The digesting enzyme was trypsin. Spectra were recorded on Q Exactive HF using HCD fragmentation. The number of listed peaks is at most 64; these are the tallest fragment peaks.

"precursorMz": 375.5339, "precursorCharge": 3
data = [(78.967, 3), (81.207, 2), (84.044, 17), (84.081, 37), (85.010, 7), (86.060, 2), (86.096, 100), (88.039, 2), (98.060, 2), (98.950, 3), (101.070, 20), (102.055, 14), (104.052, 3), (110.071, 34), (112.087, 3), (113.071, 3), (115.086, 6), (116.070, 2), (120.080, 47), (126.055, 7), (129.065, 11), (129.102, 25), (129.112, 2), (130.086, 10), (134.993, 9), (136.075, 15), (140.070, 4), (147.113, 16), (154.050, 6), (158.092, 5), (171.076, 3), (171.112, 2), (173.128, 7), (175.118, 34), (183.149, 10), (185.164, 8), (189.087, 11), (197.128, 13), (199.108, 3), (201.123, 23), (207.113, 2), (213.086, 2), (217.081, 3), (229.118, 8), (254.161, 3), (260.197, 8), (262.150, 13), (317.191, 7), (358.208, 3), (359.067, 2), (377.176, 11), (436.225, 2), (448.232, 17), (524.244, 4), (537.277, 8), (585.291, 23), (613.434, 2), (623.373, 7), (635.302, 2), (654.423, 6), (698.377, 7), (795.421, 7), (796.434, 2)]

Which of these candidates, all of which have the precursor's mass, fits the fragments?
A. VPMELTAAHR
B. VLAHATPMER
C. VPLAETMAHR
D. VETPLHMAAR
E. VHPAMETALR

(D)

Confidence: 99%
Annotated peaks:
  86.096 Imm-L/I
  175.118 y1+
  110.071 Imm-H
  201.123 a2+
  585.291 y5+
  448.232 y4+
  84.044 Imm-E-H2O
  102.055 Imm-E
  229.118 b2+
  317.191 y3+
  795.421 y7+
  698.377 y6+
  158.092 y1-NH3+
  112.087 Imm-R-NH3
  104.052 Imm-M
  129.112 Imm-R